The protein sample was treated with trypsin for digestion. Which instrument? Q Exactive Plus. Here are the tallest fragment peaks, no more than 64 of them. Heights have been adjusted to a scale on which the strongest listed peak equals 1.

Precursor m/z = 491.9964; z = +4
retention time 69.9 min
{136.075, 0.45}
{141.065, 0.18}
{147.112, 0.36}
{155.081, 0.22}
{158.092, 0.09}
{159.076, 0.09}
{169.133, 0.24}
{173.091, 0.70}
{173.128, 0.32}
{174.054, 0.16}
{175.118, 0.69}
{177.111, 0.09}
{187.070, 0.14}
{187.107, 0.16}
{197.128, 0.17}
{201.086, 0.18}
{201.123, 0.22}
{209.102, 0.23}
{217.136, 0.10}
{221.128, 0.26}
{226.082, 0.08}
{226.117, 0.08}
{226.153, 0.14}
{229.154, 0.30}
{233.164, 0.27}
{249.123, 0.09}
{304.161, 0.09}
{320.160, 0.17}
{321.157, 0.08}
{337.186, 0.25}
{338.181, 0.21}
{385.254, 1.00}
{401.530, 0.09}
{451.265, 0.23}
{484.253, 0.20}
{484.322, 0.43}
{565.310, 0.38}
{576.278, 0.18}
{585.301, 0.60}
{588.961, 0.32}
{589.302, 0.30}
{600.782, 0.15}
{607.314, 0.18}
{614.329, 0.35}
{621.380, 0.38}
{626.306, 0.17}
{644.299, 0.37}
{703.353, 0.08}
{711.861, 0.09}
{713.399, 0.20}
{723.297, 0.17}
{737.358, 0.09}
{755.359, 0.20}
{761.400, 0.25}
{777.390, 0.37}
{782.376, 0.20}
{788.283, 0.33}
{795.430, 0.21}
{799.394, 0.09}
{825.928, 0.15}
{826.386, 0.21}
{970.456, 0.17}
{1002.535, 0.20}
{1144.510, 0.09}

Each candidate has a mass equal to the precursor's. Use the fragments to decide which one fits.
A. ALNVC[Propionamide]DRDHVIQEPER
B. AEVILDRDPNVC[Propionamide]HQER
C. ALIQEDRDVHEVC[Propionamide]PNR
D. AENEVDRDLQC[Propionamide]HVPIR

D
The matched b and y ions number 2 for A, 4 for B, 3 for C and 10 for D.

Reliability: 0.90
Annotation:
| m/z | ion |
|---|---|
| 158.092 | y1-NH3 |
| 173.091 | a2 |
| 175.118 | y1 |
| 201.086 | b2 |
| 385.254 | y3 |
| 484.322 | y4 |
| 588.961 | y14(3+) |
| 621.380 | y5 |
| 703.353 | y11-NH3(2+) |
| 711.861 | y11(2+) |
| 761.400 | y12(2+) |
| 795.430 | y6 |
| 825.928 | y13(2+) |